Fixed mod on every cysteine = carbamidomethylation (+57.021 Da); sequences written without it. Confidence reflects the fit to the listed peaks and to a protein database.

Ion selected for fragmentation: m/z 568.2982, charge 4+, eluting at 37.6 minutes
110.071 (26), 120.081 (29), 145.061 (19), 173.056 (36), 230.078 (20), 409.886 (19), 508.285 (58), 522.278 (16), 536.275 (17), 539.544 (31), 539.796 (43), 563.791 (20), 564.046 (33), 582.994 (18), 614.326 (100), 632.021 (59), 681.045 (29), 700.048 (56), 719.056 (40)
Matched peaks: y11++ (614.326), y16+++ (632.021), y9++ (508.285), y18+++ (700.048), y19++++ M+1 (539.796), y19+++ (719.056), b2 (173.056), precursor-NH3++++ (564.046), y19++++ (539.544), y17+++ (681.045), F immonium (120.081), H immonium (110.071), precursor-H2O++++ (563.791), b3 (230.078), y11+++ (409.886), a2 (145.061), y15+++ (582.994), b9++ (522.278)
Candidate: N[+0.9840]GGFFLRIHPDGRVDGVREK
Assignment confidence: 0.90
Mods: deamidation on N1
Theoretical neutral mass: 2269.1716 Da
Precursor error: -3.5 ppm
Share of listed intensity explained: 97%
Source protein: Fibroblast growth factor 2 (FGF2, P09038)
Protein positions: 169-188
Taxon: Homo sapiens

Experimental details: The sample was taken from Homo sapiens. For digestion, trypsin was used. Precursors were fragmented using HCD.